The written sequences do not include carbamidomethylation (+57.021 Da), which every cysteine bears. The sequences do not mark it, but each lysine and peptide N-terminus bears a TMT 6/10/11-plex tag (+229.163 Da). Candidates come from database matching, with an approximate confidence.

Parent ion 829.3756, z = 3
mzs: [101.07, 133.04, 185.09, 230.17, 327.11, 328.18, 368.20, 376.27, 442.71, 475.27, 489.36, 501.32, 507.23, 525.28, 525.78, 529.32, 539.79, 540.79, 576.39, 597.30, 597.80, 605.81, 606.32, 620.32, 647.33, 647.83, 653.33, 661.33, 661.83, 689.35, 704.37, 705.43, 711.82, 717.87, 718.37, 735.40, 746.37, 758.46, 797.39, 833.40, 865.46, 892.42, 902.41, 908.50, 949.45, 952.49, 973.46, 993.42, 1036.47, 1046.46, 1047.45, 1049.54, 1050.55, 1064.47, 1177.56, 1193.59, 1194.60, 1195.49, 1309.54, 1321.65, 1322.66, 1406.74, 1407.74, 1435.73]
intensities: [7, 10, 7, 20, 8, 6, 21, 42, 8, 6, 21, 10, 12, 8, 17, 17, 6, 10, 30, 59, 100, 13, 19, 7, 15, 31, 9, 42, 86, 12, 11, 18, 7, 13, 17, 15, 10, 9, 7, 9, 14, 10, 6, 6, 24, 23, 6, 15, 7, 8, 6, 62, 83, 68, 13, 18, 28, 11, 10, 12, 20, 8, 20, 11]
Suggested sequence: EGICGSCAMNIN[Deamidated]GGNTLACTR (0.99)
Modified residues: deamidation on N12 | Intensity explained: 23% | Organism: Felis catus | Measured neutral mass: 2485.105 Da | Residues the ladder does not order: E1-I3, M9-N10, I11-N12, G14-T16, A18-R21
What each peak is: 507.23 -> y4, 620.32 -> y5, 892.42 -> y8, 949.45 -> y9, 1177.56 -> y11, 711.82 -> y13(2+), 529.32 -> b3, 689.35 -> b4, 746.37 -> b5, 833.40 -> b6, 993.42 -> b7, 1064.47 -> b8, 1309.54 -> b10, 1047.45 -> y10-17, 1046.46 -> b8-18, 501.32 -> a3, 718.37 -> a5, 1036.47 -> a8, 133.04 -> immonium C(cam), 230.17 -> intact tag

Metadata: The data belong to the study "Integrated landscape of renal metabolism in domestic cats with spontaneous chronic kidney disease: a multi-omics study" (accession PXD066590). In terms of species, the sample is from Felis catus. Experimental condition: material: kidney cortex. Protease: trypsin. Analysis was carried out on Orbitrap Fusion Lumos.